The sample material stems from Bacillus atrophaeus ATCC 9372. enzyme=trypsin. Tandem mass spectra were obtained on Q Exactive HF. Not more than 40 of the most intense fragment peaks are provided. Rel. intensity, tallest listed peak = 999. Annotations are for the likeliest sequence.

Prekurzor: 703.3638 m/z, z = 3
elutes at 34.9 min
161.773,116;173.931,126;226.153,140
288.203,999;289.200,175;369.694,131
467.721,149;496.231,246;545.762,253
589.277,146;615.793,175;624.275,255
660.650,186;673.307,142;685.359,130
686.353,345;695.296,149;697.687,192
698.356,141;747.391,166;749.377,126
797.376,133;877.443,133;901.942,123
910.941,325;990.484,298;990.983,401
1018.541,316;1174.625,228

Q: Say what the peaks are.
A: 288.203 [y2], 747.391 [y6], 1018.541 [y9], 1174.625 [y11], 877.443 [y16²⁺], 990.484 [y18²⁺], 226.153 [b2], 797.376 [b7], 467.721 [b8²⁺], 496.231 [b9²⁺], 545.762 [b10²⁺], 589.277 [b11²⁺], 910.941 [b17²⁺], 615.793 [b12-H2O²⁺], 901.942 [b17-H2O²⁺], 697.687 [precursor-NH3³⁺], 990.983 [y18²⁺ isotope]

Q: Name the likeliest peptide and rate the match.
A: KPENEQAHGVSAITDKDLR (99%)

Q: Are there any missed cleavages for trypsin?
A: Missed after K16; count 1.